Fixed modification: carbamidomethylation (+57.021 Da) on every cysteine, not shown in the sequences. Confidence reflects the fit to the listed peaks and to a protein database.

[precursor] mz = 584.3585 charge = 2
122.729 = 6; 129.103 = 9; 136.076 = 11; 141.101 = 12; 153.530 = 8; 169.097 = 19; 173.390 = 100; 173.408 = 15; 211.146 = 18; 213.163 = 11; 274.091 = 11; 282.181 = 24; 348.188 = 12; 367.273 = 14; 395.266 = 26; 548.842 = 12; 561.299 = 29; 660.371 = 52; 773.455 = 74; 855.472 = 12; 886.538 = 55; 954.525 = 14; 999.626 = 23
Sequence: APLLIVAAAGSGK (prob. 0.99)
PTMs: none
Calculated mass: 1166.7023 Da
Error: +0.1 ppm
Explained intensity: 67%
Organism: Ferrimicrobium acidiphilum
Marked peaks:
* 348.188 = y4
* 561.299 = y7
* 660.371 = y8
* 773.455 = y9
* 886.538 = y10
* 999.626 = y11
* 548.842 = y12(2+)
* 169.097 = b2
* 282.181 = b3
* 395.266 = b4
* 129.103 = y1-18
* 141.101 = a2
* 367.273 = a4
* 211.146 = internal PL

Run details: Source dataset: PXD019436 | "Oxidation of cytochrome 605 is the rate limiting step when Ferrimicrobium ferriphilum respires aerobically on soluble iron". The analysed material came from Ferrimicrobium acidiphilum DSM 19497. Enzyme: trypsin. Which instrument and fragmentation? Orbitrap Fusion and HCD.